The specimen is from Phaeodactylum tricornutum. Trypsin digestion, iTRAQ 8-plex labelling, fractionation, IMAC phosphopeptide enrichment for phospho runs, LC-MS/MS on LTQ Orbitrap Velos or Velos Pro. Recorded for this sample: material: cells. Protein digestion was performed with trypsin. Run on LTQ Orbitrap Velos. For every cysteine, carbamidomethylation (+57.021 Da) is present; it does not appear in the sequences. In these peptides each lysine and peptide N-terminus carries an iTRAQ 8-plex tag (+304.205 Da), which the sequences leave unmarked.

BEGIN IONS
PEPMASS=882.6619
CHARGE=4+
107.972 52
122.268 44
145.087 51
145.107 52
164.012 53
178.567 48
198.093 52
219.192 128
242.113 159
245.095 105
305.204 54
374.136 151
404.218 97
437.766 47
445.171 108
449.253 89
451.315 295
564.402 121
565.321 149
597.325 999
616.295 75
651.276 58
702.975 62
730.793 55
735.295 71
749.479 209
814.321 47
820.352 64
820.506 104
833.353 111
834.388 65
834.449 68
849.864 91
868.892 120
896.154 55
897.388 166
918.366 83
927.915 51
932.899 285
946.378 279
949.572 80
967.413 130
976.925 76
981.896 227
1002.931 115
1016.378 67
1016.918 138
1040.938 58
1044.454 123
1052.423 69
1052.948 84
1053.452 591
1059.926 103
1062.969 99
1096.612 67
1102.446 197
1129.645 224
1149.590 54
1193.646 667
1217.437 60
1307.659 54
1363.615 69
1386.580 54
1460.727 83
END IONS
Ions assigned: 597.325 -> y8(2+), 1193.646 -> y8, 451.315 -> y1, 932.899 -> b15-H3PO4(2+), 946.378 -> b14(2+), 981.896 -> b15(2+), 1129.645 -> y8-CH4SO, 749.479 -> y4, 1102.446 -> b18-H2O(2+), 897.388 -> b14-H3PO4(2+), 374.136 -> int. PM(ox)E, 564.402 -> y2, 868.892 -> b13-H3PO4(2+), 833.353 -> b12-H3PO4(2+), 445.171 -> int. PM(ox)EA, 245.095 -> int. PM(ox), 820.506 -> y5, 949.572 -> y6, 1096.612 -> y7, 820.352 -> b5-H3PO4, 730.793 -> b9(2+)
Best match: S(ph)DSEDYHIESTDAGASATIPM(ox)EAGQIK [0.60]; alternatively SDS(ph)EDYHIESTDAGASATIPM(ox)EAGQIK [0.40]
Source protein: Uncharacterized protein (PTTT1_LOCUS5738, A0A8J9SEU8); Organism: Phaeodactylum tricornutum